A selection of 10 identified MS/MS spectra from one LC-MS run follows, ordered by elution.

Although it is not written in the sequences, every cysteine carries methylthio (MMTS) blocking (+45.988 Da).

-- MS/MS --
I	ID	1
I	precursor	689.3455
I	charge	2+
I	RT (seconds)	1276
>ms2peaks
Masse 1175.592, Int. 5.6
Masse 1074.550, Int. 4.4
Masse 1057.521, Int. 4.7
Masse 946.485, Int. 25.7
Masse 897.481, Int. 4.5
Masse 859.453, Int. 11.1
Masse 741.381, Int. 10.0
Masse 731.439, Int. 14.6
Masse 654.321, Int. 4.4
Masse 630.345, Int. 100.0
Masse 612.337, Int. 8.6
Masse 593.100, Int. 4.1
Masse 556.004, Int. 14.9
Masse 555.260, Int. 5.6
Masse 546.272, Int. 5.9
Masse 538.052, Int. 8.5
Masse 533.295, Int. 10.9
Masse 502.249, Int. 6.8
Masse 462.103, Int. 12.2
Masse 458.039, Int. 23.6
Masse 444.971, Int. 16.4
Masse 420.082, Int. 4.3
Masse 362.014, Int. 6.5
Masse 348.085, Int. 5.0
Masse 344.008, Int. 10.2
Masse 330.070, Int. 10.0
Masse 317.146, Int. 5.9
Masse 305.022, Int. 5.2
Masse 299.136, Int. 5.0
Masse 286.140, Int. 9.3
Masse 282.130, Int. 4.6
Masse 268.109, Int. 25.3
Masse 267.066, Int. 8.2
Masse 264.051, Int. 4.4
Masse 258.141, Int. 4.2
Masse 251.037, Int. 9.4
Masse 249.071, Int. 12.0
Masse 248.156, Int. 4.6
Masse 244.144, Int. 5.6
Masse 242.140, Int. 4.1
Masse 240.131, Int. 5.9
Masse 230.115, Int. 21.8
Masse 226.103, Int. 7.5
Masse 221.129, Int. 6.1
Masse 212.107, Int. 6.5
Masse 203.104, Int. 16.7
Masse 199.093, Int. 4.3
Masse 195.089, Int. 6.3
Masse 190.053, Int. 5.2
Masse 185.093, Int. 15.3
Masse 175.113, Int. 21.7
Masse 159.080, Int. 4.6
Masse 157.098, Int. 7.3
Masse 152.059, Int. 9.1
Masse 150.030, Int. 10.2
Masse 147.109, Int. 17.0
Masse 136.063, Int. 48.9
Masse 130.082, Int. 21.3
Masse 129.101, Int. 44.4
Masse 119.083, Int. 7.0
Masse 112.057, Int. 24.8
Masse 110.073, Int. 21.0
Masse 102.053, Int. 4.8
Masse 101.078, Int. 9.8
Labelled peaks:
y5+ 533.295
y6+ 630.345
y8+ 859.453
y9+ 946.485
y10+ 1074.550
y11+ 1175.592
b2+ 203.104
y1-H2O+ 129.101
y6-H2O+ 612.337
y7-NH3+ 741.381
y10-NH3+ 1057.521
b2-H2O+ 185.093
b3-H2O+ 286.140
int(TQS-H2O) 299.136
int(TQS) 317.146
Ranking:
* TTTQSTQPPSTTK, confident

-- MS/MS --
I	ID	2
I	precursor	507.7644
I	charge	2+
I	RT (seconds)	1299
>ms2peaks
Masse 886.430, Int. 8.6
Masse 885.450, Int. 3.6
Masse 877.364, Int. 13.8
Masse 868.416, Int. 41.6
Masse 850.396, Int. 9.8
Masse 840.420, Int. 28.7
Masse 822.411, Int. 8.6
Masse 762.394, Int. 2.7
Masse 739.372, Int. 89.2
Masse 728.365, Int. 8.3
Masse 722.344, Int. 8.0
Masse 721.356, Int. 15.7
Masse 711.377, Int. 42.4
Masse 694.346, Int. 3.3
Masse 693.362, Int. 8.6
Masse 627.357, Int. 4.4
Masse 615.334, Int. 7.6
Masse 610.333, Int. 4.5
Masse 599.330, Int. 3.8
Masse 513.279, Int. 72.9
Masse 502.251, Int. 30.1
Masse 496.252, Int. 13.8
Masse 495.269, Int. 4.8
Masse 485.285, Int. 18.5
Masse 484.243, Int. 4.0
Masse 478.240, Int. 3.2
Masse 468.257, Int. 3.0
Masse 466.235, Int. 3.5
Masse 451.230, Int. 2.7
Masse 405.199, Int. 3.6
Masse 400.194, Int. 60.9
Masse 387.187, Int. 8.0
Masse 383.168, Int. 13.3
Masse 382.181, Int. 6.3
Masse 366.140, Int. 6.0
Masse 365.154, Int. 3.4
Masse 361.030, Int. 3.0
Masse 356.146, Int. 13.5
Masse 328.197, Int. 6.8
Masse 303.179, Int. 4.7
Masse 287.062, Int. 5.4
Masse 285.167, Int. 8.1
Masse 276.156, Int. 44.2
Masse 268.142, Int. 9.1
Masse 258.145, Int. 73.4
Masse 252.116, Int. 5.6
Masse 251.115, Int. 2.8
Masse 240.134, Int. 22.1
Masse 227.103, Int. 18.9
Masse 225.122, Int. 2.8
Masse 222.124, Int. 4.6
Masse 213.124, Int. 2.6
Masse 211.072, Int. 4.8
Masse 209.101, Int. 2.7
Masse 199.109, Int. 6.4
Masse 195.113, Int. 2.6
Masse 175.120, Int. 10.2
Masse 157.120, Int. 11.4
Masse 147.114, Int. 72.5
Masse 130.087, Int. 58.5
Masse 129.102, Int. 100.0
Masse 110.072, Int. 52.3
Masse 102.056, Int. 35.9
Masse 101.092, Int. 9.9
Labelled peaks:
y1+ 147.114
y2+ 276.156
y3+ 405.199
y4+ 502.251
y5+ 615.334
b2+ 285.167
b3+ 400.194
b4+ 513.279
b5+ 610.333
b6+ 739.372
b7+ 868.416
y1-H2O+ 129.102
y1-NH3+ 130.087
y2-H2O+ 258.145
y3-H2O+ 387.187
y4-H2O+ 484.243
b2-NH3+ 268.142
b3-H2O+ 382.181
b3-NH3+ 383.168
b4-H2O+ 495.269
b4-NH3+ 496.252
b6-H2O+ 721.356
b6-NH3+ 722.344
a4+ 485.285
a6+ 711.377
a7+ 840.420
int(PE-CO) 199.109
int(PE) 227.103
int(PEE) 356.146
imm(E) 102.056
Ranking:
* QRDIPEEK, confident

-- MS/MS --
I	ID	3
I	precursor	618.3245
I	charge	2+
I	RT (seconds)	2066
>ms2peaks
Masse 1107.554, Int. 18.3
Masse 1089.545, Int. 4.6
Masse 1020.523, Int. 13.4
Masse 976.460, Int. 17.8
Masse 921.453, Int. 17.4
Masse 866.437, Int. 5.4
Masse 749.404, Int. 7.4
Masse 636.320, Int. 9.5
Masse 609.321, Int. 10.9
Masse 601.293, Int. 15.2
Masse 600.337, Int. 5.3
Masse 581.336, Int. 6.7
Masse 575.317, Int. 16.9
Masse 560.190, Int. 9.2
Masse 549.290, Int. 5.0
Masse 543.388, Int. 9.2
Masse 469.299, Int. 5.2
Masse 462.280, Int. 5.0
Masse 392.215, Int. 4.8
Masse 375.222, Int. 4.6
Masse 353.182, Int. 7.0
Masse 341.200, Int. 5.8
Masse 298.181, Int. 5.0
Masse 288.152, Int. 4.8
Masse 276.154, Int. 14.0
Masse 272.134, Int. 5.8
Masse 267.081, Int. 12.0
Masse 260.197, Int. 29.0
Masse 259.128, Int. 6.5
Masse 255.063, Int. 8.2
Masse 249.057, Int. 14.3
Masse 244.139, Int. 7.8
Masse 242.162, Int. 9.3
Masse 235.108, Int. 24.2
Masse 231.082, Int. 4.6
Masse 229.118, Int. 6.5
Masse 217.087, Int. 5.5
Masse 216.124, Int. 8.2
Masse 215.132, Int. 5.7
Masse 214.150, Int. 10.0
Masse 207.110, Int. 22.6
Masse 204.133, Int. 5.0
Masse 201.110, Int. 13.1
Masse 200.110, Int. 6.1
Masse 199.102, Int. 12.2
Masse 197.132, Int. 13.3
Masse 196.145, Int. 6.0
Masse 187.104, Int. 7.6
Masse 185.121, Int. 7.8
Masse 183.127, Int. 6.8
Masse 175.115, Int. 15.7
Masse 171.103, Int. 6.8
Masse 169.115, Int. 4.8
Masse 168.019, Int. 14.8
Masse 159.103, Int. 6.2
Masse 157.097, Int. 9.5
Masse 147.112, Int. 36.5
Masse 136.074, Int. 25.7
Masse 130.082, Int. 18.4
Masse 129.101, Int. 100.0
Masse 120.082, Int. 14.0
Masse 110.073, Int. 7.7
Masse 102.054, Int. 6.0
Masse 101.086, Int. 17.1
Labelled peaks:
y1+ 147.112
y2+ 260.197
y3+ 375.222
y5+ 549.290
y6+ 636.320
y7+ 749.404
y9+ 921.453
y10+ 1020.523
y11+ 1107.554
b6+ 600.337
b10+ 976.460
b11+ 1089.545
y1-H2O+ 129.101
precursor-H2O++ 609.321
Ranking:
* KSVGDLSSSDLK, confident

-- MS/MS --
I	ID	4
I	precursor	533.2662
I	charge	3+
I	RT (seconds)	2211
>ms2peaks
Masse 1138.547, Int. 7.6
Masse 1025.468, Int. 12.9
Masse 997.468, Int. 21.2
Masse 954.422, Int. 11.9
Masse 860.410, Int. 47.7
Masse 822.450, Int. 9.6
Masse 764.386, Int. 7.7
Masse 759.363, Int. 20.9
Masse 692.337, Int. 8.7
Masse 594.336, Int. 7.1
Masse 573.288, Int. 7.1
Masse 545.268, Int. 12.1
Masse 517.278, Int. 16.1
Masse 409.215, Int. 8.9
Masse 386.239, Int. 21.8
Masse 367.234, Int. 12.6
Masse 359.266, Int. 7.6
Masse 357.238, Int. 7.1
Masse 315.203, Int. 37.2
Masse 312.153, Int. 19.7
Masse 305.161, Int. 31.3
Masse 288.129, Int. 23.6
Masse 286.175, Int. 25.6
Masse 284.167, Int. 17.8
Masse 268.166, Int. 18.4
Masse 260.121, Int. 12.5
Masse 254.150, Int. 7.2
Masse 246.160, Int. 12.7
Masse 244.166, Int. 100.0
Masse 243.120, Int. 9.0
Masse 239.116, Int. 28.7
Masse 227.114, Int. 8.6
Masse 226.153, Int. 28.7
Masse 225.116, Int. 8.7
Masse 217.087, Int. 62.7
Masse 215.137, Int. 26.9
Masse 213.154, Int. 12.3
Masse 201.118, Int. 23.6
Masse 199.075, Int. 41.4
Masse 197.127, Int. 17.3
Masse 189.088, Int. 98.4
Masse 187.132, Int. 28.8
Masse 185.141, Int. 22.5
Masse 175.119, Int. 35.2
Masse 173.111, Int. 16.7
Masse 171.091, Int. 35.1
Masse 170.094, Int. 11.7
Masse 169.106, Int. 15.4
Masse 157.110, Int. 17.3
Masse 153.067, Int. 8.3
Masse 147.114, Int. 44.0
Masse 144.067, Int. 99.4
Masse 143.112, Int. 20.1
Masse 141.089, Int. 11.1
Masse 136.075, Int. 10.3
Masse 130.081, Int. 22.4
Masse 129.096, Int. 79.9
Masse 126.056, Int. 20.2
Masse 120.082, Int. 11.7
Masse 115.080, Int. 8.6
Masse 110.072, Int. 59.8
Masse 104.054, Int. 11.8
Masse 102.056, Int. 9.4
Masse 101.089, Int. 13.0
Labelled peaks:
y1+ 147.114
y2+ 244.166
y3+ 315.203
y7+ 759.363
y8+ 860.410
y9+ 997.468
y2-H2O+ 226.153
b2-H2O+ 199.075
b3-H2O+ 312.153
a2+ 189.088
imm(H) 110.072
Ranking:
* DTLGLTHTNQSDAPK, probable

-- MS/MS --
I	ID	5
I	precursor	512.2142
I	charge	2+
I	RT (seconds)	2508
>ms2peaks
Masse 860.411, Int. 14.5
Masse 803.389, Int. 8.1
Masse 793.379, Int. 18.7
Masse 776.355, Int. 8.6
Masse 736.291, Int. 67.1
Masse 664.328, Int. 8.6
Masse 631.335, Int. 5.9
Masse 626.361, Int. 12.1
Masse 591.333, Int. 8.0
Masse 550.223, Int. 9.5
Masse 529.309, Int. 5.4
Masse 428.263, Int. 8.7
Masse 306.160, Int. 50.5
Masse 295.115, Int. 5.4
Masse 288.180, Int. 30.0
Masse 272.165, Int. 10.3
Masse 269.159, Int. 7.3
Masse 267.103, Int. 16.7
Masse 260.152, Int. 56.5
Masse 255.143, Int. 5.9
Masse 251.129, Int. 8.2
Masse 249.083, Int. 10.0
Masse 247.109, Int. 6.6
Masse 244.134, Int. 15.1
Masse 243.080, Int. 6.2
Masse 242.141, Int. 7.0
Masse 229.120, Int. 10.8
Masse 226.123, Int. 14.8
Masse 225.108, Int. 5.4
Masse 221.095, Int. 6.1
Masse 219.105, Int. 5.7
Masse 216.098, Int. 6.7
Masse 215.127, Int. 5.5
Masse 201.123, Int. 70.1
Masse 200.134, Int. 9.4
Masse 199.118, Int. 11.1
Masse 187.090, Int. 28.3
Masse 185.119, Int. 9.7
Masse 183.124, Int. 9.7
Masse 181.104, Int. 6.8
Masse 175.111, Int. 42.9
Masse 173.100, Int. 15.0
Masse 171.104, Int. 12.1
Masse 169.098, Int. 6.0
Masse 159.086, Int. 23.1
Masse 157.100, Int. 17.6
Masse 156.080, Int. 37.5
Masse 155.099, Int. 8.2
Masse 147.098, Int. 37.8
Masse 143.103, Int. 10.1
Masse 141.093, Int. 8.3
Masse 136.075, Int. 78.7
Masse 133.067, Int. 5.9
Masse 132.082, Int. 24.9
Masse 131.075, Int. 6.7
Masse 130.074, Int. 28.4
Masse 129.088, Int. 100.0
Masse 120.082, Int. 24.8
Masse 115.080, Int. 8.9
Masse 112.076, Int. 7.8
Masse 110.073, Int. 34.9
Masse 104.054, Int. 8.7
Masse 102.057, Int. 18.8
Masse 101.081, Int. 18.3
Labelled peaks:
y2+ 306.160
y4+ 550.223
y6+ 736.291
y4-NH3++ 267.103
imm(M) 104.054
Ranking:
* TWGEEDMR, probable

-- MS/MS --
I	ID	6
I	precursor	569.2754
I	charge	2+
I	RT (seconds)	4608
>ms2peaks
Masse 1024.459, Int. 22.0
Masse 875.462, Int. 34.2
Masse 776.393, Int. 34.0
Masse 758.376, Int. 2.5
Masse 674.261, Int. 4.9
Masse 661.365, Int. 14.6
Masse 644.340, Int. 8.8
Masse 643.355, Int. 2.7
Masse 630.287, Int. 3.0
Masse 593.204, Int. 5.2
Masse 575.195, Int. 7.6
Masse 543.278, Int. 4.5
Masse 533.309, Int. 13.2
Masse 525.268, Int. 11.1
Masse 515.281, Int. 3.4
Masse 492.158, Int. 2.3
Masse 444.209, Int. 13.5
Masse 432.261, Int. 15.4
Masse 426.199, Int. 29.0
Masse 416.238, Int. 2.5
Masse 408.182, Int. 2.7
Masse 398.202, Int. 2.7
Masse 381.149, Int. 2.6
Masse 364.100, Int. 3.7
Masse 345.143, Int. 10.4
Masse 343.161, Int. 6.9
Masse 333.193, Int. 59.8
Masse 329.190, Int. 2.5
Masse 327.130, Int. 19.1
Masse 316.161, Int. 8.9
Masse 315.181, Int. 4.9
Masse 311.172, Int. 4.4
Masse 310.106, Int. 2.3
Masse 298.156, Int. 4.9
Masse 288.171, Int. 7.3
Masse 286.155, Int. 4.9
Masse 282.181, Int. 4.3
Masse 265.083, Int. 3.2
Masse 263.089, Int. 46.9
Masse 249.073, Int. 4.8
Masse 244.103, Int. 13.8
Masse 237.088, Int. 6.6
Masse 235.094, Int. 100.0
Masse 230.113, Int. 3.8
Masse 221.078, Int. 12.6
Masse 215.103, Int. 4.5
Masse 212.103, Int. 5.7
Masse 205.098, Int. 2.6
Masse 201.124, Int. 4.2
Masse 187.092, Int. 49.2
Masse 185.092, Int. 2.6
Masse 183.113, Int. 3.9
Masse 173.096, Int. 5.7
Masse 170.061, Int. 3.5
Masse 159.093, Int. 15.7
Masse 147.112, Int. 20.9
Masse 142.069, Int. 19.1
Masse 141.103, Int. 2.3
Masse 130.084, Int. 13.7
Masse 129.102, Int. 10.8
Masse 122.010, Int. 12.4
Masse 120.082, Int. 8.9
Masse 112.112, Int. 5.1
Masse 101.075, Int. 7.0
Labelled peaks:
y1+ 147.112
y2+ 333.193
y3+ 432.261
y4+ 533.309
y5+ 661.365
y6+ 776.393
y7+ 875.462
y8+ 1024.459
b2+ 263.089
y1-H2O+ 129.102
y1-NH3+ 130.084
y2-H2O+ 315.181
y5-H2O+ 643.355
y5-NH3+ 644.340
y6-H2O+ 758.376
a2+ 235.094
int(TV-H2O) 183.113
int(TV) 201.124
int(QT-H2O) 212.103
int(VD) 215.103
int(CV-CO) 221.078
int(QT) 230.113
int(CV) 249.073
int(VW) 286.155
int(DQT-H2O) 327.130
int(VDQ) 343.161
int(DQT) 345.143
int(CVD) 364.100
int(VDQT) 444.209
int(CVDQ) 492.158
imm(W) 159.093
Ranking:
* LCVDQTVWK, confident

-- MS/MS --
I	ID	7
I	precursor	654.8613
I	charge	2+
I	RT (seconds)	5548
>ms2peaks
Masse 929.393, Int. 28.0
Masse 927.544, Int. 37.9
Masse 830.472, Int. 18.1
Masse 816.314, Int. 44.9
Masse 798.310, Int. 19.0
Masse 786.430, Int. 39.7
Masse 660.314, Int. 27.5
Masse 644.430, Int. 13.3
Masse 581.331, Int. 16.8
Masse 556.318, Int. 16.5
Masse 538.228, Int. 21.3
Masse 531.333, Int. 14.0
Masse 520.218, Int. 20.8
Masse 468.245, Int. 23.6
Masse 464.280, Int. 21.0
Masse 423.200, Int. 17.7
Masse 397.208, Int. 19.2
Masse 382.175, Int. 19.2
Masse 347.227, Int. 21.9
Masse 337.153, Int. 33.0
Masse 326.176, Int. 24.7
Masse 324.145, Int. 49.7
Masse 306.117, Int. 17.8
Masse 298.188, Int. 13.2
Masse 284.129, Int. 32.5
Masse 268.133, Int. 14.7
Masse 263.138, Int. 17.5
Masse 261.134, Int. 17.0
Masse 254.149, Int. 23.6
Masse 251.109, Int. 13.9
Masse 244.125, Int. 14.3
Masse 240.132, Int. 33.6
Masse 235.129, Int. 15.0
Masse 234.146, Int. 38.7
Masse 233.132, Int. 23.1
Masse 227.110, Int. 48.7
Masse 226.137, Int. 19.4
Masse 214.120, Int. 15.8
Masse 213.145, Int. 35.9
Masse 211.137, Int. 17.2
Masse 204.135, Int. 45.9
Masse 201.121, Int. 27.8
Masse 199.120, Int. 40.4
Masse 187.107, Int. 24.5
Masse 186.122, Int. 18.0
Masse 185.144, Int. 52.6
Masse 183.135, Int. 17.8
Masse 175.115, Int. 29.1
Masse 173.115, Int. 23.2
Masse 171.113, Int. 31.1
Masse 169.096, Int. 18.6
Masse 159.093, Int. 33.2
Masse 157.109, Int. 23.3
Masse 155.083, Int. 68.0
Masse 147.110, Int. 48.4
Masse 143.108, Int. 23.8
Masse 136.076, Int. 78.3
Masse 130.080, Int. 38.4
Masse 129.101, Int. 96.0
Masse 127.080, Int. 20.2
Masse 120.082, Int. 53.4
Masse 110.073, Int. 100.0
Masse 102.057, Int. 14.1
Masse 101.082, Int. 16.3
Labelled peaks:
y2+ 234.146
y3+ 347.227
y6+ 644.430
y9+ 927.544
y9++ 464.280
b3+ 268.133
b4+ 382.175
y1-H2O+ 129.101
a3+ 240.132
Ranking:
* [-17.0265]-QGVNPGELAIISK, probable

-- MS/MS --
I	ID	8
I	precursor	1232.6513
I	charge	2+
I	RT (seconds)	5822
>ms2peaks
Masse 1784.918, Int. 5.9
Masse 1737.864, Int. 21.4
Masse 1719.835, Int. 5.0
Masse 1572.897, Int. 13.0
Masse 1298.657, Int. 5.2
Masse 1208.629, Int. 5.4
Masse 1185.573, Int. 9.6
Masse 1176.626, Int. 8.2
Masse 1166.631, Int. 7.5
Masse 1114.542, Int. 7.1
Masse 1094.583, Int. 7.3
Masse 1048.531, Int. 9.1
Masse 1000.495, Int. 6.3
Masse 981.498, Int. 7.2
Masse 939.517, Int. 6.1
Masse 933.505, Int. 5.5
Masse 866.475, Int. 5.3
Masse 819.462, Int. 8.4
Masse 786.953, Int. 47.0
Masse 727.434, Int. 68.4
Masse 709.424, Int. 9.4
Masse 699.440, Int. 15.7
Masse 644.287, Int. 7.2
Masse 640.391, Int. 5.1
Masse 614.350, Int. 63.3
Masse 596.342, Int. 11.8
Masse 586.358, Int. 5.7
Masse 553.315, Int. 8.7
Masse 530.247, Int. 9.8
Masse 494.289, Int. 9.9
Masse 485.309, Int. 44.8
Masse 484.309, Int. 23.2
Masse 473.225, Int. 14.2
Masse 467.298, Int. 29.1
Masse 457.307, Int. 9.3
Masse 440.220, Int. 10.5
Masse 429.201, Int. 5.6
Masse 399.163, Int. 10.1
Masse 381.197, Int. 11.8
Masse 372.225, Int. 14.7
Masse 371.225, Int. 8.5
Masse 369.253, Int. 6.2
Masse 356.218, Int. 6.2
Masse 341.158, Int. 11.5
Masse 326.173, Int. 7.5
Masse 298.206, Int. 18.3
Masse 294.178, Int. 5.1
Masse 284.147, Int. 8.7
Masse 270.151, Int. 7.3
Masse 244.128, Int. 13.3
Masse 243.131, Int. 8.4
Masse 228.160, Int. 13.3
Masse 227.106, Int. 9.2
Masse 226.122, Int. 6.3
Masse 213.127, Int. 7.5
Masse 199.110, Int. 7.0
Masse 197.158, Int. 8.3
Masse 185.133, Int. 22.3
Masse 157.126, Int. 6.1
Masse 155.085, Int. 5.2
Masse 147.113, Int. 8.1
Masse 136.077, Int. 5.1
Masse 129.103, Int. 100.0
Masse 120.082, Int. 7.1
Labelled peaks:
y4+ 473.225
y5+ 530.247
y6+ 644.287
y9+ 1000.495
y10+ 1114.542
y11+ 1185.573
y12+ 1298.657
y17+ 1737.864
b3+ 244.128
b4+ 372.225
b5+ 485.309
b6+ 614.350
b7+ 727.434
b9+ 939.517
b12+ 1166.631
y17-H2O+ 1719.835
y19-H2O++ 981.498
b3-H2O+ 226.122
b5-H2O+ 467.298
b6-H2O+ 596.342
b7-H2O+ 709.424
a6+ 586.358
a7+ 699.440
int(IPD) 326.173
int(LEI) 356.218
int(KLEI) 484.309
Ranking:
* SGVKLEIPDGAVIANKDINGPEDI, confident

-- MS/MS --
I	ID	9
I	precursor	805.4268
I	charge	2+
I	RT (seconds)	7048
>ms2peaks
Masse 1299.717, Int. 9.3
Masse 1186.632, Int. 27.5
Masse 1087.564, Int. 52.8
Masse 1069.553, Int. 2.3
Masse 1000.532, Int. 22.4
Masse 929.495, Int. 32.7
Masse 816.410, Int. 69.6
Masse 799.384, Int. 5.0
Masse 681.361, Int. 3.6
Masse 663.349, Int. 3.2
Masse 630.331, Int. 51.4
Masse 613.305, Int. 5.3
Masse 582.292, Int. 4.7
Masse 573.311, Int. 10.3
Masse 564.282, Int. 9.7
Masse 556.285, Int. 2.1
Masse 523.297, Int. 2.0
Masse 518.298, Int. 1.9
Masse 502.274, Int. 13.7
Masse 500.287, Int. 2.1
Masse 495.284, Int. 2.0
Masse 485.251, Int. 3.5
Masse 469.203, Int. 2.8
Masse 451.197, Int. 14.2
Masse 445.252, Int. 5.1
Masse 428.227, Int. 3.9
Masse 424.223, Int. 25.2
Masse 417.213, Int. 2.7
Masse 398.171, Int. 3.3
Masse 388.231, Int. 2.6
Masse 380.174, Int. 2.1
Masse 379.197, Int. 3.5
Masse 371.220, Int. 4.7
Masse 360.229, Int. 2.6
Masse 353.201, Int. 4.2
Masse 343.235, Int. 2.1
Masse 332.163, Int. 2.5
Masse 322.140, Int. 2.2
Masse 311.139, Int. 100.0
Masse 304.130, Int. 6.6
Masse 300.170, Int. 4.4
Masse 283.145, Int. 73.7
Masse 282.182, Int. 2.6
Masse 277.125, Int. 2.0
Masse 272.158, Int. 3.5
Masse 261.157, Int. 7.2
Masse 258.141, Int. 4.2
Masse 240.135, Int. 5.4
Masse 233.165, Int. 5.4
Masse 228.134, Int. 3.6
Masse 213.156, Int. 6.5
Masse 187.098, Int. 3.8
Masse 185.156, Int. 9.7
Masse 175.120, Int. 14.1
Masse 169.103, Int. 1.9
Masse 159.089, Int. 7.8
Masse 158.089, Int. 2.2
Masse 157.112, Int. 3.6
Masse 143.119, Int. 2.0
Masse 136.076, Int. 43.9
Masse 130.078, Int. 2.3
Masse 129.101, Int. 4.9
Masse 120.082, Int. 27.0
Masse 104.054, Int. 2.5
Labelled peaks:
y1+ 175.120
y4+ 388.231
y5+ 445.252
y6+ 502.274
y7+ 573.311
y8+ 630.331
y9+ 816.410
y10+ 929.495
y11+ 1000.532
y12+ 1087.564
y13+ 1186.632
y14+ 1299.717
b2+ 311.139
b3+ 424.223
b4+ 523.297
b6+ 681.361
y5-NH3+ 428.227
y6-NH3+ 485.251
y7-NH3+ 556.285
y8-NH3+ 613.305
y9-NH3+ 799.384
y12-H2O+ 1069.553
b6-H2O+ 663.349
a2+ 283.145
int(IW) 300.170
int(FIV) 360.229
imm(F) 120.082
imm(Y) 136.076
imm(W) 159.089
Ranking:
* YFIVSAIWGAGGGGVR, confident

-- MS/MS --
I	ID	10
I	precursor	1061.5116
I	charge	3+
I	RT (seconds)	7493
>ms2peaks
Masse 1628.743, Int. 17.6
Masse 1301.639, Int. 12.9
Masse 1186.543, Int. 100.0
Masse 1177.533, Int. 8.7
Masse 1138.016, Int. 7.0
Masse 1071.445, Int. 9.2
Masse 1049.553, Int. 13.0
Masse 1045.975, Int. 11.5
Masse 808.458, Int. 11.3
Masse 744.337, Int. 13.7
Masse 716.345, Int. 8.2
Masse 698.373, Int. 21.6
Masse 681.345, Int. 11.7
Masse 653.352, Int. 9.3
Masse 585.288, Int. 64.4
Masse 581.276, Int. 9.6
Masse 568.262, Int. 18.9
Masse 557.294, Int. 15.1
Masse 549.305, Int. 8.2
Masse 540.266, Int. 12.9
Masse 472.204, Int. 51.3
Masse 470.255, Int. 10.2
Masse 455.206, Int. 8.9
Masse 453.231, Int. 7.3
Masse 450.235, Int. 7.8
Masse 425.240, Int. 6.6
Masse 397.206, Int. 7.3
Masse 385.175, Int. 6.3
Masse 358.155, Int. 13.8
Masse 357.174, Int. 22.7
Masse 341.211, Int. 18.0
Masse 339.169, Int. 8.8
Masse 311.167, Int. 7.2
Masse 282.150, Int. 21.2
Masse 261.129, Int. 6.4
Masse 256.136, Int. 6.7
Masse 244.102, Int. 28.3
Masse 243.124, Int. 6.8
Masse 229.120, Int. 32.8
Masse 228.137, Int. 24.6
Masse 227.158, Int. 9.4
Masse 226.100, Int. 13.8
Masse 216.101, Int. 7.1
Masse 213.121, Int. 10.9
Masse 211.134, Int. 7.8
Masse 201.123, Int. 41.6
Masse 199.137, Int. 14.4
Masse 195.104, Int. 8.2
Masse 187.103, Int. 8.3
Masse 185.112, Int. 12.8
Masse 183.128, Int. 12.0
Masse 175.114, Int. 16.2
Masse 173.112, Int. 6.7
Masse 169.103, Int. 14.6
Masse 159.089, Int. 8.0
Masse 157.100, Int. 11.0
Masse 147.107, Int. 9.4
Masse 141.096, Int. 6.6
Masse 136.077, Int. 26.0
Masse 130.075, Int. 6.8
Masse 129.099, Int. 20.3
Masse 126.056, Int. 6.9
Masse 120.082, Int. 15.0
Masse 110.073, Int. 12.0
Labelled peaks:
y3++ 211.134
y8+ 1049.553
y10+ 1301.639
y13+ 1628.743
y17++ 1045.975
y19++ 1138.016
y20++ 1186.543
b2+ 229.120
b4+ 472.204
b5+ 585.288
b6+ 698.373
y20-H2O++ 1177.533
b5-NH3+ 568.262
b6-NH3+ 681.345
a2+ 201.123
a5+ 557.294
int(NI) 228.137
int(PPSPA) 450.235
int(PPSPAM) 581.276
imm(H) 110.073
imm(F) 120.082
imm(Y) 136.077
imm(W) 159.089
Ranking:
* DIENIIIPPSPAMYPDDHDTWNVQVFR, confident

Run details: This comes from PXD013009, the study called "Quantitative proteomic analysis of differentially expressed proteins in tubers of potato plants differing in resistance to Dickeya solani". Source species: Solanum tuberosum. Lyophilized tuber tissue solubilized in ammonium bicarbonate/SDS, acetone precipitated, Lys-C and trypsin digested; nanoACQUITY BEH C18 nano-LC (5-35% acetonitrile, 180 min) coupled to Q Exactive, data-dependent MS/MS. Experimental condition: material: tuber tissue. enzyme=trypsin. Instrument used: Q Exactive.